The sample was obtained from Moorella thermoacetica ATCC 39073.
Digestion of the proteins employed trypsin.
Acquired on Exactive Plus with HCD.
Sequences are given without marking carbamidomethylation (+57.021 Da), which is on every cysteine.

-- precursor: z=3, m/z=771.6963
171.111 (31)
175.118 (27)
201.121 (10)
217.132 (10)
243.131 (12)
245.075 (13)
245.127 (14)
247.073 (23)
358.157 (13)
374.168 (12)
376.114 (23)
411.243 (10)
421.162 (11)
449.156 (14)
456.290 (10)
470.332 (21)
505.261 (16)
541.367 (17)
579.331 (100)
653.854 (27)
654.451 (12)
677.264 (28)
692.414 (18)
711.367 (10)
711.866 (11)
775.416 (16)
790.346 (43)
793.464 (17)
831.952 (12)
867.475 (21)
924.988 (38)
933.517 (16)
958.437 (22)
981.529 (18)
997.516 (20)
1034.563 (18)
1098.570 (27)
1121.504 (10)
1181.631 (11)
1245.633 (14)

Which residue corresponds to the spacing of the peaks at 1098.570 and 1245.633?
The spacing comes out at 147.063. That corresponds to phenylalanine (F), residue mass 147.068.

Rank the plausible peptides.
AVMDELMDYFTGM(+15.99)TLPAHVR, 98%

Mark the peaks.
175.118 [y1] | 411.243 [y3] | 579.331 [y5] | 692.414 [y6] | 793.464 [y7] | 997.516 [y9] | 1098.570 [y10] | 1245.633 [y11] | 1121.504 [y19++] | 171.111 [b2] | 790.346 [b7] | 933.517 [y9-CH4SO] | 1034.563 [y10-CH4SO] | 1181.631 [y11-CH4SO] | 358.157 [internal-DEL] | 374.168 [internal-ELM] | 376.114 [internal-MDE]